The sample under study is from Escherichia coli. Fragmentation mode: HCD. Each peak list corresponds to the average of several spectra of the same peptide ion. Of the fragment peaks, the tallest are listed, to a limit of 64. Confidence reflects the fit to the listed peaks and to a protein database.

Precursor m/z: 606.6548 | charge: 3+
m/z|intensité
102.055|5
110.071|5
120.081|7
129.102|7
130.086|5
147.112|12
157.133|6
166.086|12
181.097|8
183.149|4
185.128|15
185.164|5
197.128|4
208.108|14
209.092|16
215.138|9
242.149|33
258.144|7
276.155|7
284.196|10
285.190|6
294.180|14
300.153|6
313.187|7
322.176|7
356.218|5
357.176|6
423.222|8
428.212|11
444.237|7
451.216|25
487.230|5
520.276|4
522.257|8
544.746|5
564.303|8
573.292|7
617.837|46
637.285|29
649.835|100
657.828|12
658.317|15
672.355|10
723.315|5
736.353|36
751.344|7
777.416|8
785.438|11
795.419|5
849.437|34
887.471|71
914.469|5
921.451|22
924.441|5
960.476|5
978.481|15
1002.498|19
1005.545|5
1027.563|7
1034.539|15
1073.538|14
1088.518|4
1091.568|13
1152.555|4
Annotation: immonium E (102.055), y(1)-18 (129.102), y(1)-17 (130.086), y(1) (147.112), y(2)-18 (258.144), y(2) (276.155), internal LEL (356.218), y(4) (522.257), y(5)-64 (573.292), y(5) (637.285), y(11)-18^2+ (649.835), y(6)-64 (672.355), y(6) (736.353), y(13)-18^2+ (777.416), y(7)-64 (785.438), y(7) (849.437), y(8)-64 (914.469), y(8)-18 (960.476), y(8) (978.481), y(9)-64 (1027.563), y(9) (1091.568)
Top candidate: M[Oxidation]VVRQPLELVDM[Oxidation]VEK, secure
Molecular formula: C78H136N20O25S2; Monoisotopic mass: 1816.9427 Da; Intensity explained: 40%; Source protein: Small ribosomal subunit protein uS9 (rpsI, P0A7X3)